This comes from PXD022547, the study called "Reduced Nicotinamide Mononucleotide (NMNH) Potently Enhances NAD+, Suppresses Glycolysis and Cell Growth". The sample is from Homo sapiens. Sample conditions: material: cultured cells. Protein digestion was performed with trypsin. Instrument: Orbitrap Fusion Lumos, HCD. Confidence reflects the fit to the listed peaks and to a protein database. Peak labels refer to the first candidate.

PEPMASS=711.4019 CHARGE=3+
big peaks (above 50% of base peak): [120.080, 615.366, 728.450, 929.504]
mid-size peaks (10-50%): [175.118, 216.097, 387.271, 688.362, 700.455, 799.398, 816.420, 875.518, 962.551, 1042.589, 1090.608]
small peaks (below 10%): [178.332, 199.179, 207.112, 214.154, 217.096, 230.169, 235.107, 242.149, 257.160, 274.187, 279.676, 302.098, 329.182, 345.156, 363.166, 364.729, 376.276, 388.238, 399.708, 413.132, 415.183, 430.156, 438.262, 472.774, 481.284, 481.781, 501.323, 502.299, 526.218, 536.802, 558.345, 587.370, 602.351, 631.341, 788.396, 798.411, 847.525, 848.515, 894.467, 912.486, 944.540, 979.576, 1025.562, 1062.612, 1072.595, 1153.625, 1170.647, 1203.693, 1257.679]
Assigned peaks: 175.12 (y1 +R), 274.19 (y2 +V), 387.27 (y3 +I), 502.30 (y4 +D), 631.34 (y5 +E), 688.36 (y6 +G), 816.42 (y7 +Q), 929.50 (y8 +L), 1042.59 (y9 +I), 1170.65 (y10 +Q), 1257.68 (y11 +S), 388.24 (b2 +(tmt)-GT), 501.32 (b3 +L), 558.35 (b4 +G), 615.37 (b5 +G), 728.45 (b6 +L), 875.52 (b7 +F), 962.55 (b8 +S), 1090.61 (b9 +Q), 1203.69 (b10 +I), 257.16 (y2-NH3), 798.41 (y7-H2O), 799.40 (y7-NH3), 399.71 (y7-H2O²⁺), 912.49 (y8-NH3), 1025.56 (y9-NH3), 1153.63 (y10-NH3), 944.54 (b8-H2O), 1072.60 (b9-H2O), 587.37 (a5), 700.46 (a6), 847.53 (a7), 1062.61 (a9), 207.11 (internal FS-CO), 214.15 (internal QI-CO), 216.10 (internal SQ), 217.10 (internal FS-H2O), 235.11 (internal FS), 242.15 (internal QI), 302.10 (internal GED), 329.18 (internal SQI), 345.16 (internal FSQ-H2O), 363.17 (internal FSQ), 415.18 (internal GEDI), 430.16 (internal QGED), 120.08 (Imm-F), 230.17 (whole tag)
First choice: (tmt)-GTLGGLFSQILQGEDIVR (very strong)
Formula: C92[13C]4H159N24[15N]O29
Calculated monoisotopic mass: 2131.1840 Da
Intensity explained: 91%
Bonds covered: 16 of 17
Protein: Apoptosis inhibitor 5 (API5, Q9BZZ5)
Protein positions: 131-148
Measured neutral mass: 2131.184 Da
Stretches of unproven order: G1-T2